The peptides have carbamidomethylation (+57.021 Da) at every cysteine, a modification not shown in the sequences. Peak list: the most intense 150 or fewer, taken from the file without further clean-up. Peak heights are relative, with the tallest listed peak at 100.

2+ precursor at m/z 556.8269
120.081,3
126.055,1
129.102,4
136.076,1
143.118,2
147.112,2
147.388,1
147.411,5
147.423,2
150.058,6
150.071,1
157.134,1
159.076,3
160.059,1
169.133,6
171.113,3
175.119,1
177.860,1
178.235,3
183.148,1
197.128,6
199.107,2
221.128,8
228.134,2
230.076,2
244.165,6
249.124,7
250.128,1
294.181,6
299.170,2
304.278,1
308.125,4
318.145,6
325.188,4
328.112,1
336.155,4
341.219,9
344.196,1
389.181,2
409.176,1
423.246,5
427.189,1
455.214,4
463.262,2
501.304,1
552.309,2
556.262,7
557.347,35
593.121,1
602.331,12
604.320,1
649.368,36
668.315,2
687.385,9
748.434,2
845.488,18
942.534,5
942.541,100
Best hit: AVPPVPPNPPK (confidence 99%)
Mods: none; Molecular formula: C53H85N13O13; Intensity explained: 62%; Bond coverage: 8 of 10; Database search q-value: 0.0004; From protein: Protein SCO1 homolog, mitochondrial (LOC113497771, A0A7E5VYT7); Protein positions: 24-34; Organism: Trichoplusia ni; Peptide ends: one end was not made by the enzyme; Order not fixed by the main ion series: A1-V2, P7-N8
What each peak is:
- 129.102: y1-H2O
- 143.118: a2
- 147.112: y1
- 169.133: internal VP-CO
- 171.113: b2
- 197.128: internal VP
- 244.165: y2
- 294.181: internal VPP
- 325.188: y6(2+)
- 341.219: y3
- 423.246: y8(2+)
- 463.262: y9-NH3(2+)
- 552.309: y5
- 602.331: internal PPVPPN
- 649.368: y6
- 748.434: y7
- 845.488: y8
- 942.541: y9

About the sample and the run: Organisms in this study: Spodoptera frugiperda and Trichoplusia ni. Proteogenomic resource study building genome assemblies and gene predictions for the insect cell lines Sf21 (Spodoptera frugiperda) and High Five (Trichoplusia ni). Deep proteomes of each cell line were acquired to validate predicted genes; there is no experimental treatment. The sample: strain: High Five; material: cells; extract: tryptic peptides, high pH reversed-phase prefractionated; method: MaxQuant Andromeda peak list, HCD FTMS. Enzymatic digestion was performed using trypsin. Note that fragments of known charge are reported as if singly charged.